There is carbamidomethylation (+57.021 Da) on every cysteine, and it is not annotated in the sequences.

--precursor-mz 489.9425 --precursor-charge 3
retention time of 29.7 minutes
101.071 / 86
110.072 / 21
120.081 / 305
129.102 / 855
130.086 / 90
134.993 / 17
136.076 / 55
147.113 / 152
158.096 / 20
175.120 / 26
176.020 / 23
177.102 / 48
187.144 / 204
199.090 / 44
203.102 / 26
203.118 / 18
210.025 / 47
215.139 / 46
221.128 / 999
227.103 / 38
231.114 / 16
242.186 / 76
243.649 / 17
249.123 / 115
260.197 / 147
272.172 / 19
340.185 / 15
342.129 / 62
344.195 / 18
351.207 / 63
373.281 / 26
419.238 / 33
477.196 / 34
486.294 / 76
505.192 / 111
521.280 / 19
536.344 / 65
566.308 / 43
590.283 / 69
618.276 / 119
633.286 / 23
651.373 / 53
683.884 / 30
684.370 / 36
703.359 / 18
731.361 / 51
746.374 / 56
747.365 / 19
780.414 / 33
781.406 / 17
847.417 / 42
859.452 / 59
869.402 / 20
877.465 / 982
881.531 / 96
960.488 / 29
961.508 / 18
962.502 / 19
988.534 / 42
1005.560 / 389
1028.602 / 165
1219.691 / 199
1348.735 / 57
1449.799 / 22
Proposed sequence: TFTLKPEDYILK
Assignment confidence: very high, 99%
Next best: nothing close
Mods: none; Chemical formula: C70H110N14O20; Calculated mass: 1466.8021 Da; Precursor error: +2.4 ppm; Source protein: Aspartic proteinase (ACA1_173660, L8HJ51); Precursor neutral mass: 1466.806 Da; Stretches of unproven order: T3-L4
Marked peaks:
  221.128 a2
  877.465 y7
  129.102 y1-H2O
  1005.560 y8
  120.081 imm F
  187.144 y3++
  1219.691 y10
  147.113 y1
  260.197 y2
  618.276 internal-PEDYI
  249.123 b2
  505.192 internal-PEDY
  130.086 y1-NH3
  242.186 y2-H2O
  536.344 y4
  342.129 internal-PED
  859.452 y7-H2O
  136.076 imm Y
  651.373 y5
  731.361 internal-PEDYIL
  215.139 internal-TL
  988.534 y8-NH3
  227.103 internal-PE
  780.414 y6
  683.884 y11++
  373.281 y3
  231.114 b2-H2O

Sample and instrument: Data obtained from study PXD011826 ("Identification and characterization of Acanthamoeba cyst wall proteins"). Organism(s): Acanthamoeba castellanii str. Neff. Recorded for this sample: strain: Neff; material: purified mature cyst walls. The peptides result from digestion with trypsin.